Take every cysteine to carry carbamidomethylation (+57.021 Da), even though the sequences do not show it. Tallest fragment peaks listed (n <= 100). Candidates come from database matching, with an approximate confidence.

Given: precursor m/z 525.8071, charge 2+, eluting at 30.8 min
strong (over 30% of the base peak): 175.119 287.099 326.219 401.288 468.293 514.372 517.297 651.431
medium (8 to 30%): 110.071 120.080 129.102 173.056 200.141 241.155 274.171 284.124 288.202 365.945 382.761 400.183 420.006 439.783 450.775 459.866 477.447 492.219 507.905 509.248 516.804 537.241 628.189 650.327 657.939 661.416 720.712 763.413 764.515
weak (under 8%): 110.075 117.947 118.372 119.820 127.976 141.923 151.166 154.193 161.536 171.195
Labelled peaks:
- 110.071: imm(H)
- 173.056: b2
- 175.119: y1
- 287.099: b3
- 288.202: y2
- 326.219: y5(2+)
- 382.761: y6(2+)
- 400.183: b4
- 401.288: y3
- 439.783: y7(2+)
- 468.293: y8(2+)
- 509.248: a5
- 514.372: y4
- 516.804: precursor-H2O(2+)
- 517.297: precursor-NH3(2+)
- 537.241: b5
- 650.327: b6
- 651.431: y5
- 763.413: b7
- 764.515: y6
Call: DGNLHLLIR - 99%
Monoisotopic mass: 1049.5982 Da | Precursor mass error: +1.4 ppm | Explained intensity: 71% | Bonds covered: 8 of 8 | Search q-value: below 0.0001 | From protein: Predicted carbohydrate binding protein (Fjoh_4174, A5FC88) | Species: Flavobacterium johnsoniae | Neutral mass: 1049.600 Da

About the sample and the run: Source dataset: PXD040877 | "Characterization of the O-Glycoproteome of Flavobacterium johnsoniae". Derived from Flavobacterium johnsoniae UW101. Recorded for this sample: strain: UW101; extract: SDS-PAGE gel bands, trypsin digest. Digestion of the proteins employed trypsin. Spectra were acquired on Orbitrap Fusion Lumos.